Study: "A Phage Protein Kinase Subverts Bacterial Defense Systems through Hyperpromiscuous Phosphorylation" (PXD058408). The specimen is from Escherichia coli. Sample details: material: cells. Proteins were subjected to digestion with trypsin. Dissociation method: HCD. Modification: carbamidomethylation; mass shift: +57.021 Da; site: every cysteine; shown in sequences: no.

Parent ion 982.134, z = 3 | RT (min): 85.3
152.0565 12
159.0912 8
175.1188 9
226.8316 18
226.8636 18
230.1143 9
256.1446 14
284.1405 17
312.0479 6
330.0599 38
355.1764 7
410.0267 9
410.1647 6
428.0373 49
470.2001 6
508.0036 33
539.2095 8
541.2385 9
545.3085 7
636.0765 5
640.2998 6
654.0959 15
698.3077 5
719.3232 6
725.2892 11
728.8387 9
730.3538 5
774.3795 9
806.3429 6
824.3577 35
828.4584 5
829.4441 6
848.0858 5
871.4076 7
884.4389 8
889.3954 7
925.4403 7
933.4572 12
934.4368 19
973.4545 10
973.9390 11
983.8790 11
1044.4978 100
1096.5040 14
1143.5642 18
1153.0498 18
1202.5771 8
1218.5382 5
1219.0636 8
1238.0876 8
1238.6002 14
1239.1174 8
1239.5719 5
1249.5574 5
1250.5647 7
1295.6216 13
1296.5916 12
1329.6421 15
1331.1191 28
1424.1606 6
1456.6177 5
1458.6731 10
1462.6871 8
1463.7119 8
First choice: PWADAVISNRPFAGNTGSVDDNDEIQR
Confidence: 90%
Other candidates: none found
Mods: none | Formula: C125H190N38O45 | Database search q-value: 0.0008 | Protein: Putative acyl-CoA thioester hydrolase YbhC (ybhC, P46130) | Location: 373-399 | Taxon: Escherichia coli | Observed mass: 2943.380 Da | Order not shown by the fragments: S8-D20, N22-D23, E24-Q26
Fragment matches:
159.0912	Imm-W
175.1188	y1
256.1446	a2
284.1405	b2
355.1764	b3
470.2001	b4
541.2385	b5
545.3085	y4
640.2998	b6
774.3795	y6
871.4076	y7-H2O
889.3954	y7
1096.5040	y20^2
1153.0498	y21^2
1202.5771	y22^2
1238.0876	y23^2
1238.6002	y23^2 13C
1295.6216	y24^2
1331.1191	y25^2
1424.1606	y26^2